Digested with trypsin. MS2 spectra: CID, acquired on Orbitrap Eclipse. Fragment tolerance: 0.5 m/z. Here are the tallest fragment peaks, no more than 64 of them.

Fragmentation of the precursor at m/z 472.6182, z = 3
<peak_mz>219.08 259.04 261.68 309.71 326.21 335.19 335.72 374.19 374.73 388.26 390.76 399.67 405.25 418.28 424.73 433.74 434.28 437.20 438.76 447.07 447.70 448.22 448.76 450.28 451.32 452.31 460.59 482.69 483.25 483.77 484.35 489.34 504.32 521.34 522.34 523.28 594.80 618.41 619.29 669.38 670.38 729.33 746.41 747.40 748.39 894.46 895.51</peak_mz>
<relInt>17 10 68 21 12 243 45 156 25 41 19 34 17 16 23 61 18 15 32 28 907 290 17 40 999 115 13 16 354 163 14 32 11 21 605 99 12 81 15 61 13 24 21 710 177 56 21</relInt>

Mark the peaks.
451.32 → y1
522.34 → y2
261.68 → y2++
669.38 → y3
335.19 → y3++
399.67 → y4++
489.34 → b2
618.41 → b3
747.40 → b4
374.19 → b4++
894.46 → b5
447.70 → b5++
483.25 → b6++
729.33 → b4-H2O
438.76 → b5-H2O++
452.31 → y1 isotope
523.28 → y2 isotope
619.29 → b3 isotope
670.38 → y3 isotope
748.39 → b4 isotope
895.51 → b5 isotope

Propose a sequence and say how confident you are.
(tmtpro)-LAEEFAK(tmtpro) (0.99)

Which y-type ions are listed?
y1, y2, y3 and y4.